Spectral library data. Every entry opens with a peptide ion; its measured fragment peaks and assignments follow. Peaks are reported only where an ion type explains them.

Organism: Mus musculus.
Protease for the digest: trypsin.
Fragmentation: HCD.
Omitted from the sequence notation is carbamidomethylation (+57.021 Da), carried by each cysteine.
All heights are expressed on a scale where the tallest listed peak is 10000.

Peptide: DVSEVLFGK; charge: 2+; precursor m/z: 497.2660
102.055 (132) Imm-E
120.081 (842) Imm-F
129.103 (630) y1-H2O
130.087 (257) y1-NH3
147.113 (468) y1
186.124 (174) y2-H2O
187.108 (10000) a2
189.087 (321) int. SE-CO
204.135 (1306) y2
213.160 (169) int. VL
215.103 (1359) b2
217.082 (988) int. SE
229.119 (142) int. EV
284.125 (168) b3-H2O
302.135 (137) b3
316.151 (1482) int. VSE
342.203 (114) int. EVL
351.204 (2089) y3
413.169 (151) b4-H2O
429.235 (616) int. SEVL
464.288 (1073) y4
563.356 (930) y5
692.400 (436) y6
761.421 (137) y7-H2O
779.432 (3157) y7
Assignment confidence: 99%